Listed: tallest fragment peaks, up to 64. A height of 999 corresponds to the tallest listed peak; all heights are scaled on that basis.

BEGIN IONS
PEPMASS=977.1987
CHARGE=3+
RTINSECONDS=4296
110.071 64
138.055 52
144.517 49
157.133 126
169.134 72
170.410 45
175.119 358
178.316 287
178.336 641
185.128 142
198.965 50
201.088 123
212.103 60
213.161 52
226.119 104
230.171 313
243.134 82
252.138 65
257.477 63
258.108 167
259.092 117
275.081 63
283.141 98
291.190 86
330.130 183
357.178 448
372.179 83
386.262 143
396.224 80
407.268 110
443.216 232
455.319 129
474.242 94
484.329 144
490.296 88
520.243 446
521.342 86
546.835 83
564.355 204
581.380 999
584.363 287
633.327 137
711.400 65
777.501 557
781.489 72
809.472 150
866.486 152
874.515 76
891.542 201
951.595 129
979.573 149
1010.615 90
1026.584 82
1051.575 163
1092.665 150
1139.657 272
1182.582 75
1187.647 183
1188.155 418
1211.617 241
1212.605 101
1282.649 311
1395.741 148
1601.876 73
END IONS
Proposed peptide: IAEELPK[TMT6plex]EPQGIIAC[Carbamidomethyl]C[Carbamidomethyl]NPVPPLVR [very high]
Matched intensity: 63%; Bonds covered: 15 of 23; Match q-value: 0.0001; Species: Homo sapiens; Neutral mass: 2928.574 Da; Order not fixed by the main ion series: I1-A2, P6-K7, P9-G11, P18-V19, P21-V23
Peaks accounted for: 175.119 [y1], 484.329 [y4], 581.380 [y5], 291.190 [y5^2], 777.501 [y7], 891.542 [y8], 1051.575 [y9], 1211.617 [y10], 1282.649 [y11], 1395.741 [y12], 1187.647 [y19^2], 185.128 [b2], 443.216 [b4], 1010.615 [b7], 1139.657 [b8], 711.400 [b11^2], 564.355 [y5-NH3], 874.515 [y8-NH3], 157.133 [a2], 201.088 [internal AE], 212.103 [internal NP], 213.161 [internal LV], 226.119 [internal PQ], 243.134 [internal EL], 259.092 [internal EE], 275.081 [internal C[Carbamidomethyl]N], 283.141 [internal PQG], 330.130 [internal AEE], 372.179 [internal EEL], 396.224 [internal PQGI], 407.268 [internal VPPL], 455.319 [internal PK[TMT6plex]], 584.363 [internal PK[TMT6plex]E], 809.472 [internal PK[TMT6plex]EPQ], 230.171 [tag ion], 1188.155 [y19^2+i]

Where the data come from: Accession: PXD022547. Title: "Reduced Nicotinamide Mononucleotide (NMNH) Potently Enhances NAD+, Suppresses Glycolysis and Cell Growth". Species of origin: Homo sapiens. The study tests whether reduced nicotinamide mononucleotide (NMNH) raises NAD+ and NADH more strongly than NMN and how it affects glycolysis, the TCA cycle and cell growth. Proteomics of human cultured cells treated with NMNH or control used TMT sixplex labelling, so each run holds a mix of conditions, apparently split into HPLC fractions. The sample: material: cultured cells. Proteolysis was carried out with trypsin. Note that the data were acquired on Orbitrap Fusion Lumos with HCD fragmentation.